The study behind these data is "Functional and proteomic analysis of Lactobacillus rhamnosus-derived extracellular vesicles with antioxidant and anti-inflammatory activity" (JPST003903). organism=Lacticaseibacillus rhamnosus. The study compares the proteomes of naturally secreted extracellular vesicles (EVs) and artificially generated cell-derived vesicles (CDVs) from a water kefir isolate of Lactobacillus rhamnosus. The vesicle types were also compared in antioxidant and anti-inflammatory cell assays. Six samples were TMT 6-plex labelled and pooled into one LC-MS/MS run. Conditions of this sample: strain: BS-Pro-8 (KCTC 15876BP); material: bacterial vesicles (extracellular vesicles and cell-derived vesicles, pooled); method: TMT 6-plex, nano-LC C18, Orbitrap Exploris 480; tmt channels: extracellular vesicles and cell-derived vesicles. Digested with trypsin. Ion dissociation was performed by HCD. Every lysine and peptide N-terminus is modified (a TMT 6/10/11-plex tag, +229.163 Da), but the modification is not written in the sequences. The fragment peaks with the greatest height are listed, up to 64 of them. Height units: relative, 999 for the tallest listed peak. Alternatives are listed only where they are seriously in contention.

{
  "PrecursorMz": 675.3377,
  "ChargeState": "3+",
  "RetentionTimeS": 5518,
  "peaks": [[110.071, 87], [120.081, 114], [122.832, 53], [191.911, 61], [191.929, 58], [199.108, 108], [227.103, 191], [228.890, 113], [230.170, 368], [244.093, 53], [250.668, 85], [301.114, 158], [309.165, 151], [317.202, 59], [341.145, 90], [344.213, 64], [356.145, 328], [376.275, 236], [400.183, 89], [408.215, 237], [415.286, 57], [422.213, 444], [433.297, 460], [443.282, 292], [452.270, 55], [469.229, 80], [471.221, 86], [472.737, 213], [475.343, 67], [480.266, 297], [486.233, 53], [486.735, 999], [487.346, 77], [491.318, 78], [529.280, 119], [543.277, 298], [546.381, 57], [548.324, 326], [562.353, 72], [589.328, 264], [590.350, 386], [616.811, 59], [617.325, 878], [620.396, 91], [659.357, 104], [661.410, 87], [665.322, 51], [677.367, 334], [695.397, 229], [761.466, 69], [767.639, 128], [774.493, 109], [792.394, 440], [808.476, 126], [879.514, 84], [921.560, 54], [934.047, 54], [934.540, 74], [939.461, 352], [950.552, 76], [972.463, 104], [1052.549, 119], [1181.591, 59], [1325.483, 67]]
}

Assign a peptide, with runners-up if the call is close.
SYHPEELFDEN[Deamidated]GK
Confidence: secure

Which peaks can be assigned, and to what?
110.071: immonium H, 120.081: immonium F, 199.108: PE-CO internal, 227.103: PE internal, 230.170: whole tag, 309.165: b3++, 317.202: b1, 356.145: PEE internal, 376.275: y1, 415.286: y2-H2O, 422.213: b5++, 433.297: y2, 452.270: a2, 469.229: PEEL internal, 480.266: b2, 486.735: b6++, 543.277: b7++, 548.324: y3, 589.328: a3, 616.811: b8++, 617.325: b3, 659.357: y4-H2O, 665.322: b9-H2O++, 677.367: y4, 792.394: y5, 939.461: y6, 972.463: b6, 1052.549: y7, 1181.591: y8